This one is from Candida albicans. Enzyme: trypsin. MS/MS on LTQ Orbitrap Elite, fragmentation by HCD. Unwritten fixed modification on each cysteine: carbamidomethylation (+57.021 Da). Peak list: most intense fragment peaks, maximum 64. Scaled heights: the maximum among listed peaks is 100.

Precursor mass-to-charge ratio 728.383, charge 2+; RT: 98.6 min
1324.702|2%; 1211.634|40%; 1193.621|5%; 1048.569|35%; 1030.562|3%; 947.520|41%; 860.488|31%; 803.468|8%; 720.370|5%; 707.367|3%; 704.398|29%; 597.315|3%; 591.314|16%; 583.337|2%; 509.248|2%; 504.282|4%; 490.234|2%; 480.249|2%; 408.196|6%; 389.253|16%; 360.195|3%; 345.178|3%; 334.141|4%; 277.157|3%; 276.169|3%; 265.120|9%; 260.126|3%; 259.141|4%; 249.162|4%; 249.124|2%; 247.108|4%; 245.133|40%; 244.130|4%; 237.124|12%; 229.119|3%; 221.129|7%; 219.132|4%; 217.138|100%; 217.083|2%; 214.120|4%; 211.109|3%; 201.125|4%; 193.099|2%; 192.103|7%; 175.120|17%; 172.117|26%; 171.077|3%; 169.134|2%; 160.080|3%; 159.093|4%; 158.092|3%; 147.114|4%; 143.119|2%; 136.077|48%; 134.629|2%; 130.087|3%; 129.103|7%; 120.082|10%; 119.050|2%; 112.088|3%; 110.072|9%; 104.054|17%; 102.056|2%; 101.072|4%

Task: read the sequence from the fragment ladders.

Taking the precursor at m/z 728.383 with its charge of 2+, we get a neutral mass of 1454.751 Da.

y-ion series, C-terminus onward, starting at 19.018 (water plus a proton):
y1 175.120: +156.102 = R
y2 276.169: +101.049 = T
y3 389.253: +113.084 = L/I
y4 504.282: +115.029 = D
y5 591.314: +87.032 = S
y6 704.398: +113.084 = L/I
y7 803.468: +99.070 = V
y8 860.488: +57.020 = G
y9 947.520: +87.032 = S
y10 1048.569: +101.049 = T
y11 1211.634: +163.065 = Y
From the last y ion up to MH+: 244.12 = a gap, perhaps F + P, or L/I + M

Reading the b ions from the N-terminus, with a proton (1.007) as the start:
b2 245.133: +244.126 = a gap, perhaps F + P, or L/I + M
b3 408.196: +163.063 = Y
b4 509.248: +101.052 = T

Together the steps give {244.126}YTSGVLSDLTR, with each open stretch written as its mass. L = Leu or Ile.

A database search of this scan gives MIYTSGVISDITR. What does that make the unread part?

- MI: calculated 244.125, observed 244.126
The whole peptide comes to 1454.744 Da, against 1454.751 measured.

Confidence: almost certain, 99%
Peak labels:
- y1, 175.12
- y2, 276.17
- y3, 389.25
- y4, 504.28
- y5, 591.31
- y6, 704.40
- y7, 803.47
- y8, 860.49
- y9, 947.52
- y10, 1048.57
- y11, 1211.63
- b2, 245.13
- b3, 408.20
- b4, 509.25
- y1-NH3, 158.09
- y2-NH3, 259.14
- y10-H2O, 1030.56
- y11-H2O, 1193.62
- y11-H2O(2+), 597.32
- a2, 217.14
- int(IS), 201.13
- int(DI), 229.12
- int(YT-CO), 237.12
- int(SGV), 244.13
- int(YT-H2O), 247.11
- int(IY-CO), 249.16
- int(YT), 265.12
- int(IY), 277.16
- int(TSGV), 345.18
- imm. M, 104.05
- imm. R-NH3, 112.09
- imm. Y, 136.08